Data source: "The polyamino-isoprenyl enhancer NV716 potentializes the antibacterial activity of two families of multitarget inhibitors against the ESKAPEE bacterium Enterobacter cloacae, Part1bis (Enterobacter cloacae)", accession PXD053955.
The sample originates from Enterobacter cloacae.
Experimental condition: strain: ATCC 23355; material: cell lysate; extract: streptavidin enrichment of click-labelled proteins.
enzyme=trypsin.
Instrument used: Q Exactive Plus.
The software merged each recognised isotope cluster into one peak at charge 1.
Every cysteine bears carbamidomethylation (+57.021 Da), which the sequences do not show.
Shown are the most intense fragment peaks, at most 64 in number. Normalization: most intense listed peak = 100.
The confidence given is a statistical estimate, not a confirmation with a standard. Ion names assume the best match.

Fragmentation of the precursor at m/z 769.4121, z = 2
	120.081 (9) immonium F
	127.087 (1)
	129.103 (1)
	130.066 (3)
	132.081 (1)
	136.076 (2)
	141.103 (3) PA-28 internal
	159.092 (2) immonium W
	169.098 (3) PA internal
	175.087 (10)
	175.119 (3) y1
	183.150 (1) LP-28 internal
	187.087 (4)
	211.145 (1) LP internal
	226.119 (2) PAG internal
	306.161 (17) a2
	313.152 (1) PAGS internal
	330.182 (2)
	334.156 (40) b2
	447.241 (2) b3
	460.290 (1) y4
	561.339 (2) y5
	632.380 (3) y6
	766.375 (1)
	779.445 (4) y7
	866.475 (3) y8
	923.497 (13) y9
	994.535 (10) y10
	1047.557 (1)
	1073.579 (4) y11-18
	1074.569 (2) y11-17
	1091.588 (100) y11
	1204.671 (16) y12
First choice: FWLPAGSFATSVVR - 99%
PTMs: none
Formula: C74H108N18O18
Bonds covered: 10 of 13
Protein match: tRNA pseudouridine synthase D (truD, A0ABD0BPI3)
Location: 322-335
Species: Enterobacter cloacae
Measured neutral mass: 1536.810 Da
Order not shown by the fragments: F1-W2, S11-V13